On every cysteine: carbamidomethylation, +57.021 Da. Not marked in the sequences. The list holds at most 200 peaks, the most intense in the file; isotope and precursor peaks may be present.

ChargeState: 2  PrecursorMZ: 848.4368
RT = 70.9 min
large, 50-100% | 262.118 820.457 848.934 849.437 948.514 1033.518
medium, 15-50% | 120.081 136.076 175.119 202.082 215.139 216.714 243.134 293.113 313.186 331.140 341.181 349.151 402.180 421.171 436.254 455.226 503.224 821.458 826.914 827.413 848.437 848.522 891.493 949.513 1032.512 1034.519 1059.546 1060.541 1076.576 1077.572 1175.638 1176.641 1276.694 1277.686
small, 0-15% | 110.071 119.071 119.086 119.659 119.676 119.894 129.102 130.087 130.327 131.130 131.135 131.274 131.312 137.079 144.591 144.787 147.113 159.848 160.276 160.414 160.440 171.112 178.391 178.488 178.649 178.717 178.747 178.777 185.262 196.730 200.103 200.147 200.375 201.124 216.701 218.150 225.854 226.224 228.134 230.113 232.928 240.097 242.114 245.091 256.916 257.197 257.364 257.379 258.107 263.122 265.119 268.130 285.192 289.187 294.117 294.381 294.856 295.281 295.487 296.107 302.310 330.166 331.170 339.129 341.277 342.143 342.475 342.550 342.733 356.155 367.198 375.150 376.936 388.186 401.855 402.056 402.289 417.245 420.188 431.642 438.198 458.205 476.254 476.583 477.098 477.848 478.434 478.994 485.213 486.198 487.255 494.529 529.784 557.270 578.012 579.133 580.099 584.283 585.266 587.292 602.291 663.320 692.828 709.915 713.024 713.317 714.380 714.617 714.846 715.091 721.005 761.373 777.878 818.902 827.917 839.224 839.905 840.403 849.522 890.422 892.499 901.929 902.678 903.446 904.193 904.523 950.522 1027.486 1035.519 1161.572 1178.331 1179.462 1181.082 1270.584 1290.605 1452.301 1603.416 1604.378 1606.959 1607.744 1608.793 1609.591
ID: FNSATVQGAPTSVFAAK
P(correct): 0.99
Formula: C76H118N20O24
Intensity explained: 32%
Bonds covered: 12 of 16
From protein: Isocitrate dehydrogenase [NAD] subunit 2, mitochondrial (IDH, A0A0F7SJG1)
Taxon: Phaffia rhodozyma
Precursor neutral mass: 1694.859 Da
Specificity: one end was not made by the enzyme
Fragment matches:
* 120.081 = imm(F)
* 129.102 = y1-H2O
* 130.087 = y1-NH3
* 147.113 = y1
* 201.124 = y2-NH3
* 218.150 = y2
* 245.091 = b2-NH3
* 262.118 = b2
* 263.122 = b2 13C
* 289.187 = y3
* 331.140 = b3-H2O
* 349.151 = b3
* 402.180 = b4-H2O
* 420.188 = b4
* 436.254 = y4
* 503.224 = b5-H2O
* 529.784 = y11-H2O(2+)
* 602.291 = b6-H2O
* 820.457 = y8
* 821.458 = y8 13C
* 848.437 = p(2+)
* 891.493 = y9
* 892.499 = y9 13C
* 948.514 = y10
* 949.513 = y10 13C
* 950.522 = y10 13C2
* 1059.546 = y11-NH3
* 1060.541 = y11-NH3 13C
* 1076.576 = y11
* 1077.572 = y11 13C
* 1175.638 = y12
* 1176.641 = y12 13C
* 1276.694 = y13

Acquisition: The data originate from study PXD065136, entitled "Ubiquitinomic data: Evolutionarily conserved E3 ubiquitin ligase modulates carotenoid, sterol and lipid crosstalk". Sample origin: Phaffia rhodozyma. Experimental condition: strain: CBS 6938; genotype: wild type; material: cells; time: 12 h culture; extract: K-ε-GG ubiquitin remnant peptide enrichment. Digest: trypsin. Spectra were recorded on Q Exactive HF-X using HCD fragmentation.